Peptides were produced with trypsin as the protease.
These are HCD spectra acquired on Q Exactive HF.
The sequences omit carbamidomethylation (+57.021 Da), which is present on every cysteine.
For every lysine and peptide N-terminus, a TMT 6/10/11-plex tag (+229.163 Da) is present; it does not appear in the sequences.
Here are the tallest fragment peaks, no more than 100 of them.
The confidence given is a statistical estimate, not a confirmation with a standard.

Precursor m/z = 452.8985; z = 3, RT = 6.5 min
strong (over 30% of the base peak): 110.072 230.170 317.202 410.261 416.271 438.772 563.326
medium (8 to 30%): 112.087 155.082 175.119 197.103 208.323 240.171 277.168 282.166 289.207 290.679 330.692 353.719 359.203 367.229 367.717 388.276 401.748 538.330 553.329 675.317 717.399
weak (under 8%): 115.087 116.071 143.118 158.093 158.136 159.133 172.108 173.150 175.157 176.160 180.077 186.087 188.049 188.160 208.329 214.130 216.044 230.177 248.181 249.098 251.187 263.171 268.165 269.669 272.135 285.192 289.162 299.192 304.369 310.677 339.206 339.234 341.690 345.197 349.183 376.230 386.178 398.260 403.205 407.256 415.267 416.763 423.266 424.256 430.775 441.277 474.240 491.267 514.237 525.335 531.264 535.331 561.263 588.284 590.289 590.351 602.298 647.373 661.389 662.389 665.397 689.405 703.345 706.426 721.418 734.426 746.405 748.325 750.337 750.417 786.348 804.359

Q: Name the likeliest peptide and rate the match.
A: SVHESGQNNR - secure, 99%

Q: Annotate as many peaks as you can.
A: Imm-H (110.072), b2 (416.271), b1 (317.202), whole tag (230.170), a2 (388.276), y1 (175.119), y6 (675.317), b3++ (277.168), Imm-R-NH3 (112.087), b3 (553.329), a1 (289.207), y5 (588.284), y7 (804.359), y1-NH3 (158.093), b2-H2O (398.260), a3 (525.335), y3 (403.205), y3-NH3 (386.178), y2-NH3 (272.135), b4++ (341.690), y4 (531.264), y4-NH3 (514.237), y2 (289.162), y7-H2O (786.348), b3-H2O++ (268.165)

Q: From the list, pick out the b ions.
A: b1, b2, b3 and b4.

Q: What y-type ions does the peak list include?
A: y1, y2, y3, y4, y5, y6 and y7.

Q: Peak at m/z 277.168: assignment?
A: m/z 277.168 is due to b3++, that is, the first 3 residues (SVH), charge 2+.